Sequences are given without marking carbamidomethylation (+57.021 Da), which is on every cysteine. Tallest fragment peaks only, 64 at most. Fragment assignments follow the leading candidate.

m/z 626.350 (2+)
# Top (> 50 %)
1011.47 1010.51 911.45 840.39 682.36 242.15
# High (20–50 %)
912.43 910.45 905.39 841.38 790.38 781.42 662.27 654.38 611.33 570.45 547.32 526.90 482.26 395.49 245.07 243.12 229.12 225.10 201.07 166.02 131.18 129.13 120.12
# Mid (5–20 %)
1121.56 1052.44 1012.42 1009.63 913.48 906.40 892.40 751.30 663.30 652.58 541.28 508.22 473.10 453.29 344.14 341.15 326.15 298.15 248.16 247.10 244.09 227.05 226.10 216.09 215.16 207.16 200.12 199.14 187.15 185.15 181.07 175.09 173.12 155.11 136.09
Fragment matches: 185.15: y1 | 541.28: y5 | 654.38: y6 | 840.39: y8 | 911.45: y9 | 1010.51: y10 | 242.15: b2 | 341.15: b3 | 1121.56: y11-NH3 | 225.10: b2-NH3 | 841.38: y8 M+1 | 912.43: y9 M+1 | 1011.47: y10 M+1
Potential peptides:
  LQVAGEITTGPR(+10)	99%
Elemental formula: C47[13C]6H92N12[15N]4O18
Calculated mass: 1250.6858 Da
Cleavages seen: 6 of 11

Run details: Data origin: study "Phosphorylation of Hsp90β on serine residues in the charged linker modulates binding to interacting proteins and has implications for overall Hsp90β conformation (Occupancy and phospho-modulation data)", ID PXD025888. Organism: Homo sapiens. The experiment used Orbitrap Fusion as its mass spectrometer. Fragments were measured at unit resolution, so match them within 0.5 m/z.